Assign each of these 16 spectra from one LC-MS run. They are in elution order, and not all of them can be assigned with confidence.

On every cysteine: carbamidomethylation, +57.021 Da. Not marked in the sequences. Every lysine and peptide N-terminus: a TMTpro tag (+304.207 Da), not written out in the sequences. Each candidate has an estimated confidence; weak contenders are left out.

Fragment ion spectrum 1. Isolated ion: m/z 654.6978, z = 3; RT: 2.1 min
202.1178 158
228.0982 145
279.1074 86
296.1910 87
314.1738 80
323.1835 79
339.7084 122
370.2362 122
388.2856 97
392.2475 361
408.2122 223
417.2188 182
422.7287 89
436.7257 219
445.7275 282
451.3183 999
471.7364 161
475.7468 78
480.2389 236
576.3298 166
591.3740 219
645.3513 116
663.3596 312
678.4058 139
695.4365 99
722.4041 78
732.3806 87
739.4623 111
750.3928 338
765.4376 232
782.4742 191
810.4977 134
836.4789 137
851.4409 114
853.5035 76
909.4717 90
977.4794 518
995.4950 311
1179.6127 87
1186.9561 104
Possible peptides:
1. SPSSSTGSIASSRK as its M+2 isotope 90%
Elemental formula: C69[13C]14H144N20[15N]4O29
Cleavages seen: 8 of 13
From protein: Disintegrin and metalloproteinase domain-containing protein 22 (ADAM22, Q9P0K1)
Neutral mass: 1961.072 Da (M+2 peak)
Peak annotations:
451.3183	y1
977.4794	b8-18
392.2475	b1
750.3928	b5
663.3596	b4
995.4950	b8
576.3298	b3
645.3513	b4-18
851.4409	b6
732.3806	b5-18
1179.6127	b10

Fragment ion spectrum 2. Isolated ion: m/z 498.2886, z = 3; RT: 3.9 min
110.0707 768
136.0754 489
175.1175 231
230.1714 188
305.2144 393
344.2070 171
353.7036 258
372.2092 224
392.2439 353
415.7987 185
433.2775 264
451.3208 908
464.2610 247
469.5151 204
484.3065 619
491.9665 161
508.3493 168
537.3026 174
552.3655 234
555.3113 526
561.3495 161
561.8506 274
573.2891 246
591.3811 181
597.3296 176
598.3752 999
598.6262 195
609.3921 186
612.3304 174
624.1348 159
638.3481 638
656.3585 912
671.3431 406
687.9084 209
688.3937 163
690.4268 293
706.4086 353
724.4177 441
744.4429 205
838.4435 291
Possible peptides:
1. SYTLN(deam)GTK 90%
Elemental formula: C54[13C]14H111N11[15N]4O21
Cleavages seen: 7 of 7
From protein: Glutaryl-CoA dehydrogenase, mitochondrial (GCDH, Q92947)
Neutral mass: 1491.844 Da
Peak annotations:
656.3585	b3
451.3208	y1
638.3481	b3-18
555.3113	b2
136.0754	Y immonium
724.4177	y4
305.2144	intact tag
392.2439	b1
706.4086	y4-18
353.7036	y4-18^2
552.3655	y2
609.3921	y3
591.3811	y3-18
537.3026	b2-18

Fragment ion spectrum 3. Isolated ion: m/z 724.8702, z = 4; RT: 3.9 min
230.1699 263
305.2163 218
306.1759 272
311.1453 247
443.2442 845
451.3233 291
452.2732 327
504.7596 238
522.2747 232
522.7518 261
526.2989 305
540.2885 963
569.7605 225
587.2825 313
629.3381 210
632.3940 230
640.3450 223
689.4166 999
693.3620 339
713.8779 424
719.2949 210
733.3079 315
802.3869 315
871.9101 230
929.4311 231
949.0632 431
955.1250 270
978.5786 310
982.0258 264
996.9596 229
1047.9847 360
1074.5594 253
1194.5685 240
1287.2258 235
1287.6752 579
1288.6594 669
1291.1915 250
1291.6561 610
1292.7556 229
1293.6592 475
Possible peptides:
1. VLDGLTAGSSSASQQQQQQHPPGNR as its M+1 isotope 90%
Elemental formula: C113[13C]7H196N38[15N]2O43
Cleavages seen: 5 of 24
From protein: Syntaxin-binding protein 5 (STXBP5, Q5T5C0)
Neutral mass: 2895.452 Da (M+1 peak)
Peak annotations:
689.4166	b4
540.2885	y5
802.3869	y14^2
522.7518	y9-17^2
632.3940	b3
996.9596	y19^2
305.2163	intact tag

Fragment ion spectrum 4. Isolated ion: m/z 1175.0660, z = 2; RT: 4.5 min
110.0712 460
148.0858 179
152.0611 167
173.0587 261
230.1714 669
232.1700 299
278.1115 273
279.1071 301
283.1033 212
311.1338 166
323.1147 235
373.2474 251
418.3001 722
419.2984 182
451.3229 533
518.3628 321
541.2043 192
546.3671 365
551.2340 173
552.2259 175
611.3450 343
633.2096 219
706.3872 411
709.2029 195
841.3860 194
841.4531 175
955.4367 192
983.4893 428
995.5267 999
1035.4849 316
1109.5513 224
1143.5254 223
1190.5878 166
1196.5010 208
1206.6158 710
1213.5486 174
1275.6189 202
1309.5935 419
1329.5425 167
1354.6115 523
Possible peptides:
1. LQCYNCPNPTADCK 99%
Elemental formula: C86[13C]14H159N23[15N]4O31S3
Cleavages seen: 9 of 13
From protein: CD59 glycoprotein (CD59, P13987)
Neutral mass: 2348.117 Da
Peak annotations:
995.5267	y6
418.3001	b1
1206.6158	y8
451.3229	y1
1354.6115	b8
983.4893	b5
706.3872	b3
546.3671	b2
611.3450	y2
518.3628	a2
278.1115	YN internal
1109.5513	y7
1143.5254	b6

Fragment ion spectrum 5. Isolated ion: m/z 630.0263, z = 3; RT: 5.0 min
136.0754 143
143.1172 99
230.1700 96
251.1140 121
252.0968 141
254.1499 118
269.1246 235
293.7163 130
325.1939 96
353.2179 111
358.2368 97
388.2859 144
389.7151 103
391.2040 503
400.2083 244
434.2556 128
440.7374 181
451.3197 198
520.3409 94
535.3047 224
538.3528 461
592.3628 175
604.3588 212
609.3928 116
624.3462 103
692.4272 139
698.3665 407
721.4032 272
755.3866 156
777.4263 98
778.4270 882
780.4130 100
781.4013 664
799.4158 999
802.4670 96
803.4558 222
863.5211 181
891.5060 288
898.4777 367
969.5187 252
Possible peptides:
1. TEYTVAVQT(-h2o)ASK 90%
Elemental formula: C72[13C]14H140N16[15N]4O26
Cleavages seen: 9 of 11
From protein: Phytanoyl-CoA hydroxylase-interacting protein-like (PHYHIPL, Q96FC7)
Neutral mass: 1887.057 Da
Peak annotations:
799.4158	b4
781.4013	b4-18
538.3528	y2
698.3665	b3
898.4777	b5
969.5187	b6
535.3047	b2
803.4558	y5-17
451.3197	y1
592.3628	y3-17
136.0754	Y immonium
692.4272	y4
609.3928	y3
624.3462	prec-17^3
802.4670	y5-18
520.3409	y2-18

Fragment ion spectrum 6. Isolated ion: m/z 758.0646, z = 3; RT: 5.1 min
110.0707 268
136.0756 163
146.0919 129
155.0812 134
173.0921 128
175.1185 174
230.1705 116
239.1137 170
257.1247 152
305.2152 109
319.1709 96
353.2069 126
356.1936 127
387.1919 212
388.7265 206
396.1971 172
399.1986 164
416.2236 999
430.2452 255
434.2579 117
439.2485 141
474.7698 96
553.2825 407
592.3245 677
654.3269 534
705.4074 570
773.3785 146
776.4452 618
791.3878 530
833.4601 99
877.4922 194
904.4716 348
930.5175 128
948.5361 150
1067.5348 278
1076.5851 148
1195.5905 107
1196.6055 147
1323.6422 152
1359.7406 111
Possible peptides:
1. ESALATAQQYLHTHPSGR as its M+1 isotope 99%
Elemental formula: C92[13C]7H156N28[15N]2O31
Cleavages seen: 15 of 17
From protein: Advillin (AVIL, O75366)
Neutral mass: 2271.172 Da (M+1 peak)
Peak annotations:
416.2236	y4
592.3245	b3
776.4452	b5
705.4074	b4
654.3269	y6
791.3878	y7
553.2825	y5
904.4716	y8
1067.5348	y9
110.0707	H immonium
387.1919	y7-18^2
877.4922	b6
175.1185	y1
396.1971	y7^2
239.1137	HT internal
399.1986	y4-17
136.0756	Y immonium
1323.6422	y11
257.1247	QQ internal
948.5361	b7
1076.5851	b8
773.3785	y7-18
155.0812	AT-18 internal
930.5175	b7-18
173.0921	AT internal
434.2579	b1
305.2152	intact tag
1195.5905	y10
319.1709	y3

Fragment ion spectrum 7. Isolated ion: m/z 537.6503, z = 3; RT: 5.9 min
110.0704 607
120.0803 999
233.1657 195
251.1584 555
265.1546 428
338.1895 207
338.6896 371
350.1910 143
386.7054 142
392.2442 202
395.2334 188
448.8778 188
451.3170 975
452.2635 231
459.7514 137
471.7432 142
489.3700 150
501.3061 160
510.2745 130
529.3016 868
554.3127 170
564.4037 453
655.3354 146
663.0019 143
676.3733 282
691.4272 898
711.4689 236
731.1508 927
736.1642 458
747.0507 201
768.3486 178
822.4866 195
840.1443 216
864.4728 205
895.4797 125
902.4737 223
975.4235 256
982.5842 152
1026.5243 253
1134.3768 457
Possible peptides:
1. SHFLEEIK 99%
Elemental formula: C62[13C]14H121N13[15N]4O20
Cleavages seen: 7 of 7
From protein: Protein S100-B (S100B, P04271)
Neutral mass: 1609.929 Da
Peak annotations:
120.0803	F immonium
451.3170	y1
529.3016	b2
110.0704	H immonium
564.4037	y2
265.1546	b2^2
338.6896	b3^2
676.3733	b3
392.2442	b1
822.4866	y4
395.2334	b4^2
501.3061	a2
459.7514	b5^2

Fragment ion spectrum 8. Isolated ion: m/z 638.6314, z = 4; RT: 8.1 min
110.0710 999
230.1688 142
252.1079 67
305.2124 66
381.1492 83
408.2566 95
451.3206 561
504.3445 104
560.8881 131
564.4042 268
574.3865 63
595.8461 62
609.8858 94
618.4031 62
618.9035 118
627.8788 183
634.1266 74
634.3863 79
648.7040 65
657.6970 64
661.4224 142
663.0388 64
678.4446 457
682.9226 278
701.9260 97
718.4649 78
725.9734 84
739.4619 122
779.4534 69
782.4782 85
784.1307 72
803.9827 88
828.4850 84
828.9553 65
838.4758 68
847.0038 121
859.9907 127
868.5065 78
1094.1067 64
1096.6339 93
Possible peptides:
1. KRILDEIEEHNIK as its M+2 isotope 40%
2. KRILDEIEEHN(deam)IK as its M+1 isotope 5%
The 1 Da shift has two readings: isotope or deamidation.
Neutral mass: 2550.496 Da (M+2 peak)
Peak annotations, taking the likeliest candidate:
110.0710	H immonium
451.3206	y1
678.4446	y3
564.4042	y2
661.4224	y3-17
408.2566	y4^2
381.1492	EHN internal
252.1079	HN internal
305.2124	intact tag
828.9553	y11^2

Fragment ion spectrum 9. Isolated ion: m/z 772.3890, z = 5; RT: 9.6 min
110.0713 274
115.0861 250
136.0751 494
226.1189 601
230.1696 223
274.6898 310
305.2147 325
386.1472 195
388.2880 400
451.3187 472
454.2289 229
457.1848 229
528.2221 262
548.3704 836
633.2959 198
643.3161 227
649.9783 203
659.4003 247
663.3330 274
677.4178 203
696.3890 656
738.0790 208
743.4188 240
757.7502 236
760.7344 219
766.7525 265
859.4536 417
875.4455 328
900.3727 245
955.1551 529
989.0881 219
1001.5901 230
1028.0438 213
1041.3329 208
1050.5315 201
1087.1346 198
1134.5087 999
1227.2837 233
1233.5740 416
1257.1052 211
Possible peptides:
1. LYDYCDVPQCAAPSFDCGKPQVEPK as its M+1 isotope 90%
Elemental formula: C152[13C]21H265N35[15N]6O51S3
Cleavages seen: 8 of 24
From protein: Plasminogen (PLG, P00747)
Neutral mass: 3856.909 Da (M+1 peak)
Peak annotations:
1134.5087	b6
548.3704	y2
696.3890	b3
226.1189	PQ internal
136.0751	Y immonium
451.3187	y1
859.4536	b4
1233.5740	b7
875.4455	y18^3
305.2147	intact tag
274.6898	y2^2
528.2221	PQCAA internal
659.4003	y3-18
1001.5901	y6
457.1848	PQCA internal
454.2289	PQVE internal
677.4178	y3
386.1472	PQC internal

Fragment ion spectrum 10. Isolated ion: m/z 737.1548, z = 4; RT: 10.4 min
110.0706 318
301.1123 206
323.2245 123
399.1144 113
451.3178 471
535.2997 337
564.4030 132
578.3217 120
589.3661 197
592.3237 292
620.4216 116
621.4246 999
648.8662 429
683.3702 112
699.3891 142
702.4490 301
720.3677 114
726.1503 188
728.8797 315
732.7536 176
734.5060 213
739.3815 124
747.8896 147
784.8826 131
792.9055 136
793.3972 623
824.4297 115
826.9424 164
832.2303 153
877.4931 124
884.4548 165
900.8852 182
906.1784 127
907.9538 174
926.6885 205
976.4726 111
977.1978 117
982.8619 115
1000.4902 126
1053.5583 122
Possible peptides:
1. NGLLTEHNICEIN(deam)GQNVIGLK 70%
2. NGLLTEHNICEINGQN(deam)VIGLK 15%
From protein: Syntenin-1 (SDCBP, O00560)
Neutral mass: 2944.590 Da
Peak annotations, taking the likeliest candidate:
621.4246	y3
793.3972	b11^2
451.3178	y1
648.8662	b9^2
535.2997	b7^2
110.0706	H immonium
728.8797	b10^2
702.4490	b4
592.3237	b8^2
734.5060	y4
301.1123	N(deam)GQ internal
589.3661	b3
564.4030	y2
784.8826	b11-17^2
720.3677	b10-17^2

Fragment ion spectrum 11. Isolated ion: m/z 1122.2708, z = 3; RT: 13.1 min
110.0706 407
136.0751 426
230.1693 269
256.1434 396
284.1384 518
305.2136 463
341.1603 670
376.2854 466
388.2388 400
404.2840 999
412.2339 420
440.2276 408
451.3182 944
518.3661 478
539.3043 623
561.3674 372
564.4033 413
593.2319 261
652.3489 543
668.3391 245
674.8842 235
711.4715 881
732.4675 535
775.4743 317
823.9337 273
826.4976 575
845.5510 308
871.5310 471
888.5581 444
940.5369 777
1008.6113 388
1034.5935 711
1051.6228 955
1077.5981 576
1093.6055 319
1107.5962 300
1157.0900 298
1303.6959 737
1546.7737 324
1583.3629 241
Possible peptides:
1. VRGRLYPWGVVEVEN(deam)PEHNDFLK as its M+2 isotope 70%
2. VRGRLYPWGVVEVENPEHNDFLK as its M+3 isotope 10%
The 1 Da shift has two readings: isotope or deamidation.
Neutral mass: 3363.791 Da (M+2 peak)
Peak annotations, taking the likeliest candidate:
404.2840	b1
451.3182	y1
711.4715	y3
940.5369	y5
1303.6959	y8
341.1603	PWG internal
539.3043	y6^2
1077.5981	y6
826.4976	y4
652.3489	y8^2
284.1384	PW internal
376.2854	a1
305.2136	intact tag
136.0751	Y immonium
564.4033	y2
440.2276	PWGV internal
110.0706	H immonium
256.1434	PW-28 internal
593.2319	PEHND internal
668.3391	PWGVVE internal

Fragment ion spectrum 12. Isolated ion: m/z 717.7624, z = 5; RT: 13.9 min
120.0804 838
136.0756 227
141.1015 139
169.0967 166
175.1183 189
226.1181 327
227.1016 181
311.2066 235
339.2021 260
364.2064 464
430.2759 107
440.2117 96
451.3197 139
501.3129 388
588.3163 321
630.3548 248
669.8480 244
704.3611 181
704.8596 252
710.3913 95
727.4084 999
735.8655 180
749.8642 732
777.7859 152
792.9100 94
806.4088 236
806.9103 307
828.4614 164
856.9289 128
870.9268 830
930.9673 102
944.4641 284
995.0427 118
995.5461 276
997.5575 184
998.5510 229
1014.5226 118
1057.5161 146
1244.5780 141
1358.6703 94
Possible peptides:
1. QFRPPMGGYCIEFPAGLIDDGETPEAAALR as its M+2 isotope 99%
Elemental formula: C153[13C]7H245N39[15N]2O48S2
Cleavages seen: 15 of 29
From protein: ADP-sugar pyrophosphatase (NUDT5, Q9UKK9)
Neutral mass: 3583.776 Da (M+2 peak)
Peak annotations:
727.4084	y7
120.0804	F immonium
870.9268	b12^2
749.8642	b10^2
364.2064	y7^2
501.3129	y5
226.1181	PAG internal
588.3163	b8^2
806.9103	b11^2 13C
944.4641	b13^2
339.2021	PAGL internal
630.3548	y6
669.8480	b9^2
806.4088	b11^2
136.0756	Y immonium
175.1183	y1
227.1016	PE internal
735.8655	y14^2
169.0967	PA internal
828.4614	y8
1244.5780	y12
141.1015	PA-28 internal
1014.5226	y10
430.2759	y4
440.2117	PEAAA internal

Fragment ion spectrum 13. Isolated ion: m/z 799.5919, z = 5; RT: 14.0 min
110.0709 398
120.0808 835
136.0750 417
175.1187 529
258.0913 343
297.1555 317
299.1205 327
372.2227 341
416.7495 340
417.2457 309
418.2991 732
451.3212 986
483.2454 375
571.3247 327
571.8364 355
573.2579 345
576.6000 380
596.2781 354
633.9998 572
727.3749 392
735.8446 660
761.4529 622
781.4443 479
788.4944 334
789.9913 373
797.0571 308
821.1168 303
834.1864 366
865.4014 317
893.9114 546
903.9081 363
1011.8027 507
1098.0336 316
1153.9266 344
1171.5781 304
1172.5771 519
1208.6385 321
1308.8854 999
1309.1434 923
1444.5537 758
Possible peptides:
1. IAGTNAEVM(ox)PAQWEFQIGPCEGISMGDHLWVAR as its M+3 isotope 40%
2. IAGTNAEVMP(ox)AQWEFQIGPCEGISMGDHLWVAR as its M+3 isotope 5%
3. IAGTNAEVMPAQWEFQIGP(ox)CEGISMGDHLWVAR as its M+3 isotope 5%
4. IAGTNAEVMPAQWEFQIGPCEGISM(ox)GDHLWVAR as its M+3 isotope 5%
Localization is not certain.
Neutral mass: 3992.923 Da (M+3 peak)
Peak annotations, taking the likeliest candidate:
120.0808	F immonium
418.2991	b1
761.4529	b5
175.1187	y1
1172.5771	y10 13C
781.4443	y6
110.0709	H immonium
576.6000	y15^3
297.1555	PAQ internal
1171.5781	y10

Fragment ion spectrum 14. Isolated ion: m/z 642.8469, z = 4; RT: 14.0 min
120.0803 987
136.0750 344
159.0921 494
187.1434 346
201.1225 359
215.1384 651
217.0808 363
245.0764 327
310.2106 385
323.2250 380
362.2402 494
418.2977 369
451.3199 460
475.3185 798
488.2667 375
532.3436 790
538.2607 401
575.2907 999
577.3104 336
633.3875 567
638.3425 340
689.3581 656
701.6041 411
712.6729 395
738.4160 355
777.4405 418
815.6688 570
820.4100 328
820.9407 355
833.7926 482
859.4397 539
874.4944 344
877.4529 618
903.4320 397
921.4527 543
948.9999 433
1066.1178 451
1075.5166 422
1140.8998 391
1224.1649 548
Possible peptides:
1. GLGTDEESILTLLTSRSN(deam)AQR as its M+2 isotope 35%
2. GLGTDEESILTLLTSRSNAQ(deam)R as its M+2 isotope 20%
Neutral mass: 2567.358 Da (M+2 peak)
Peak annotations, taking the likeliest candidate:
475.3185	b2
532.3436	b3
877.4529	b6
633.3875	b4
859.4397	b6-18
362.2402	b1
1075.5166	b8-18
903.4320	y8-17

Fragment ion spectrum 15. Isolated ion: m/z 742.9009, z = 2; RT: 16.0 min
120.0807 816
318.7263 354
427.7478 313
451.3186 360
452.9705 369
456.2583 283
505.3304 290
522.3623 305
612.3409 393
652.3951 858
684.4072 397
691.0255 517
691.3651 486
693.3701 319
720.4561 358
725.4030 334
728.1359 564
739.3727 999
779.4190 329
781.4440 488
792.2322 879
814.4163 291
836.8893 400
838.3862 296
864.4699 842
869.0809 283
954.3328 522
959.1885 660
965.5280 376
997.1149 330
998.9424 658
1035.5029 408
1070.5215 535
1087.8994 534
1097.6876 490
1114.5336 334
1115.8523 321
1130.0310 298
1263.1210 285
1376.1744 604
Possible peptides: unknown
Neutral mass: 1483.787 Da

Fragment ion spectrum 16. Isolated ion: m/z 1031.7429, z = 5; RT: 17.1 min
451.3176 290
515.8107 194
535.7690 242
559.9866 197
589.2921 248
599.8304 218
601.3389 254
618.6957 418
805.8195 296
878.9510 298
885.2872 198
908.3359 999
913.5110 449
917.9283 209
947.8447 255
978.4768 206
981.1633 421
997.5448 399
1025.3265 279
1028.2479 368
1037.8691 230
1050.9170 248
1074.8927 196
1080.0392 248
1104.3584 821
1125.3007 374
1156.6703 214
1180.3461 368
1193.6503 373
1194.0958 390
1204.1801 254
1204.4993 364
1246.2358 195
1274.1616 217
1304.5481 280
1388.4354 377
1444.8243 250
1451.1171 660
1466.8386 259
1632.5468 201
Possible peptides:
1. VVHQDVAFTDPTLDSTEINVPQDILGIWVDPIDSTYQYIK as its M+1 isotope 60%
2. LGFKHFPEAGIHYPDSTTGDGKPLATDYNGNCSLEK as its M+1 isotope 5%
The evidence is split between these peptides.
Neutral mass: 5153.678 Da (M+1 peak)
Peak annotations, taking the likeliest candidate:
1194.0958	b19^2
451.3176	y1

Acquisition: The biological material was derived from Homo sapiens. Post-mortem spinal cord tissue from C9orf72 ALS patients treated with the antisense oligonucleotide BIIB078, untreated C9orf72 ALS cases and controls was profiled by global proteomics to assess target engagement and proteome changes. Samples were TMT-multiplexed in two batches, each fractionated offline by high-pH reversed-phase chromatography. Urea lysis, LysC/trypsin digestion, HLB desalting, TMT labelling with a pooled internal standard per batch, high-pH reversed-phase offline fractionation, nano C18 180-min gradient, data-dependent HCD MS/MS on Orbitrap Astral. The enzyme used for digestion was trypsin. These are HCD spectra acquired on Orbitrap Astral.